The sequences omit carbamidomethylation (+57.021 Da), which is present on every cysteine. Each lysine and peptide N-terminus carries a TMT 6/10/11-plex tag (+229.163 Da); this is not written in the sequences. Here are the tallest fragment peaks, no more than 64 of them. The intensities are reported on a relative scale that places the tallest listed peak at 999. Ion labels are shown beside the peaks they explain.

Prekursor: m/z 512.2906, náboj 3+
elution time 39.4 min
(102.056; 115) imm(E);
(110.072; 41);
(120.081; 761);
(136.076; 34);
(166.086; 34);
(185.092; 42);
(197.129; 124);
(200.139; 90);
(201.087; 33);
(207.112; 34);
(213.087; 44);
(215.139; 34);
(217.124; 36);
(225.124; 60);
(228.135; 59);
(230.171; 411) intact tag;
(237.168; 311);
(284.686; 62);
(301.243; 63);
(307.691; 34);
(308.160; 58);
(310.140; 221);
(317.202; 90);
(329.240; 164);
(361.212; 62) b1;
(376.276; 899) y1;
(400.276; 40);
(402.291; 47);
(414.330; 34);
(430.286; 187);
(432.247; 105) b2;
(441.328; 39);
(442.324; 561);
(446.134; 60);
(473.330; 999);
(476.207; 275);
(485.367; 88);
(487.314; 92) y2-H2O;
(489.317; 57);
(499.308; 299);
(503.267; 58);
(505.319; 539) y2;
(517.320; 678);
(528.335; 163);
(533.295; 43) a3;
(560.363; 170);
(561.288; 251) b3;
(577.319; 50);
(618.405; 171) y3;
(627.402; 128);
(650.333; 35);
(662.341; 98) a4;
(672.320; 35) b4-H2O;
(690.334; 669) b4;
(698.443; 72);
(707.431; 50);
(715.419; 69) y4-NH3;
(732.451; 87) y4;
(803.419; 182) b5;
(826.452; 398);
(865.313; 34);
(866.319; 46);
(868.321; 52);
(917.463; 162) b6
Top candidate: MAEELNLEK
Match confidence: confident
Not ruled out: none in contention
Molecular formula: C61[13C]8H117N13[15N]2O21S; Monoisotopic mass: 1533.8478 Da; Error: +1.4 ppm; Cleavages seen: 8 of 8; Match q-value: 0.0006; Residues the ladder does not order: none

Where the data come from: organism=Rattus norvegicus. Experimental condition: material: adenohypophysis; multiplexed conditions: negative control and GnRH (gonadorelin) treated. For digestion, trypsin was used. Instrument = Q Exactive HF; fragmentation = HCD.